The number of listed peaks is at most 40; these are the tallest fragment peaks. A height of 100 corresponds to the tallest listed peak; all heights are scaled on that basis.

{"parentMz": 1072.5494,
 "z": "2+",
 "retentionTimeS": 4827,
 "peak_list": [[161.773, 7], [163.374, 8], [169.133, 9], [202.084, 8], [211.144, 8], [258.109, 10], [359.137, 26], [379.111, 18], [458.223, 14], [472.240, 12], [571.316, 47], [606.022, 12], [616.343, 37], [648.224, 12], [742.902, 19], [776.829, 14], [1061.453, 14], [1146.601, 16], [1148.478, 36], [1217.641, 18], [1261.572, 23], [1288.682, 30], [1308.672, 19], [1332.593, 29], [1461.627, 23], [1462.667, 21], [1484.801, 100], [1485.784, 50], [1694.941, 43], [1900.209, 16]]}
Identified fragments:
616.343: y6
1146.601: y11
1217.641: y12
1288.682: y13
1484.801: y15
742.902: y15^2
1694.941: y17
379.111: b3
211.144: PL internal
Leading candidate: SMC(cam)APLPVAAQSTTLPSLSGR (90%)
Calculated monoisotopic mass: 2143.0766 Da; Error: +3.6 ppm; Matched intensity: 41%; Bonds covered: 7 of 20; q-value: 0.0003; Protein match: Leucine-rich repeat-containing protein 7 (Lrrc7, Q80TE7); Residues: 539-559; Precursor neutral mass: 2143.084 Da; Order taken from the database: S1-C3, P5-L6, P7-V8, Q11-L15, P16-R21

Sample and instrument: The sample under study is from Mus musculus. Experimental condition: material: brain tryptic digest; dose: 100 ng peptide injected. The proteins underwent trypsin digestion. Mass spectrometer: Q Exactive. Fragmentation method: HCD.